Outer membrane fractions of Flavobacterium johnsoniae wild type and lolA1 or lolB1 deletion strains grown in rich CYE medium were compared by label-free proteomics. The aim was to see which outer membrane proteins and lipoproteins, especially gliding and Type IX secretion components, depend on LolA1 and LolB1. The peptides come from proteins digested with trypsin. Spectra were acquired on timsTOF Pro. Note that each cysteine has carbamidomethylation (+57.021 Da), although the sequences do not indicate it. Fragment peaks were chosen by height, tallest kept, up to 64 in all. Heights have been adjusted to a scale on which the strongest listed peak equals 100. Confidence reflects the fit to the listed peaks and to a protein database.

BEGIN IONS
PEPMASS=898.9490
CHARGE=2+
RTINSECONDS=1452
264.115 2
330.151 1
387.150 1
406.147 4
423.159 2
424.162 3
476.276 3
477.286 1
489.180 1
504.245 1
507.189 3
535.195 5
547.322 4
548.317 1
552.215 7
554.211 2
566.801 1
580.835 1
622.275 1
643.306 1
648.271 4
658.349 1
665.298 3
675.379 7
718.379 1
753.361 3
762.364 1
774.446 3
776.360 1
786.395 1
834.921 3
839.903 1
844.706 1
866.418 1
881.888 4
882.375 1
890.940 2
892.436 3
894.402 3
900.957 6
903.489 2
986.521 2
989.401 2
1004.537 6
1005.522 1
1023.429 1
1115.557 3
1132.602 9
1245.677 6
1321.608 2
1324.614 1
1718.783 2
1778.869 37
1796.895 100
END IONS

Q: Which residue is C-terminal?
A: That is lysine (K).

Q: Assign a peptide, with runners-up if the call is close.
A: QYMEIQTEVQANSKK
Certainty: very strong

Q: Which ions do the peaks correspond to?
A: 406.147 (b3-NH3) | 547.322 (y5) | 552.215 (b4) | 566.801 (y10^2) | 648.271 (b5-NH3) | 658.349 (y6-NH3) | 665.298 (b5) | 675.379 (y6) | 774.446 (y7) | 834.921 (y14^2) | 894.402 (b7) | 903.489 (y8) | 986.521 (y9-H2O) | 1004.537 (y9) | 1115.557 (y10-NH3) | 1132.602 (y10) | 1245.677 (y11) | 1321.608 (b11) | 1796.895 (precursor)

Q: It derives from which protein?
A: DUF4369 domain-containing protein (SAMN05444388_107100, A0A1M5QN41), residues 163 to 177; number of other genes with the same peptide: 1.

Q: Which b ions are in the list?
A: b4, b5, b7 and b11.

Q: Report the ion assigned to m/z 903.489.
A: m/z 903.489: y8, the last 8 residues (EVQANSKK), charge 1+.

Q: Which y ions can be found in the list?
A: y5, y6, y7, y8, y9, y10, y11 and y14.